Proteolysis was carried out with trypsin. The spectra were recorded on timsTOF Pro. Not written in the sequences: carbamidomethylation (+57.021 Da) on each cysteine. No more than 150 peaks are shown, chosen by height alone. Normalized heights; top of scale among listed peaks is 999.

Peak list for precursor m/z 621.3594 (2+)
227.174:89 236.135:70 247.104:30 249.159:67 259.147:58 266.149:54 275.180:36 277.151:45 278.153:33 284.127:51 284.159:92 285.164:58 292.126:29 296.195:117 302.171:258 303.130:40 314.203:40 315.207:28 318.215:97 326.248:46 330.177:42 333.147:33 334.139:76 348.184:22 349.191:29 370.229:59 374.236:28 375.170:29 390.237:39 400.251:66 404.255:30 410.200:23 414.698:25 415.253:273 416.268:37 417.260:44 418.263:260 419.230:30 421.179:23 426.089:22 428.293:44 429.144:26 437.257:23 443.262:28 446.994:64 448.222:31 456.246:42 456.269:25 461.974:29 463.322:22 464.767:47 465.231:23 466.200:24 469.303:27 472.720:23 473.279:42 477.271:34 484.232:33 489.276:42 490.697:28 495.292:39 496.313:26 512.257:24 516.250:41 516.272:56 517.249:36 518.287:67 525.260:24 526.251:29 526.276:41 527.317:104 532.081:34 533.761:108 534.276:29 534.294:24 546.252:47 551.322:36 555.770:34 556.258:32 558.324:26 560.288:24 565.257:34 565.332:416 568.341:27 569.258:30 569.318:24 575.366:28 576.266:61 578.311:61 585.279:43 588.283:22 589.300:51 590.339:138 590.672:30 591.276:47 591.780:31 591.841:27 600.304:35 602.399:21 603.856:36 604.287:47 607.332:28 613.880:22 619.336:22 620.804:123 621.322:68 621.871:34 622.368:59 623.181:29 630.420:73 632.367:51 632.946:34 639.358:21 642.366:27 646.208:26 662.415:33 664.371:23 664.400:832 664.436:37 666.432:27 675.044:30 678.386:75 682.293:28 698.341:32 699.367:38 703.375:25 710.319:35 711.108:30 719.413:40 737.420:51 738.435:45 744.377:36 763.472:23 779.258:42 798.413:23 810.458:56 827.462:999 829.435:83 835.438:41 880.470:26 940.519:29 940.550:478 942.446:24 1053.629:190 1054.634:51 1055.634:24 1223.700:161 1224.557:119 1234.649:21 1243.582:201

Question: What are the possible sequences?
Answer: TSLLYVFTLGK
Confidence: very high

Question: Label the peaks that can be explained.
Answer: y4 at 418.263, y5 at 565.332, y6 at 664.400, y7 at 827.462, y8 at 940.550, y9 at 1053.629, y9^2+ at 527.317, b3 at 302.171, b4 at 415.253, b5 at 578.311, y4-18 at 400.251, b3-18 at 284.159, LL internal at 227.174, LY-28 internal at 249.159, LY internal at 277.151, LLY internal at 390.237, FTLG internal at 419.230, SLLY internal at 477.271, y9 13C at 1054.634, y9 13C2 at 1055.634

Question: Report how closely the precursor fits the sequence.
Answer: With a calculated m/z of 621.3606, the error comes to -2.0 ppm.

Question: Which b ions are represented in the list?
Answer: b3, b4 and b5.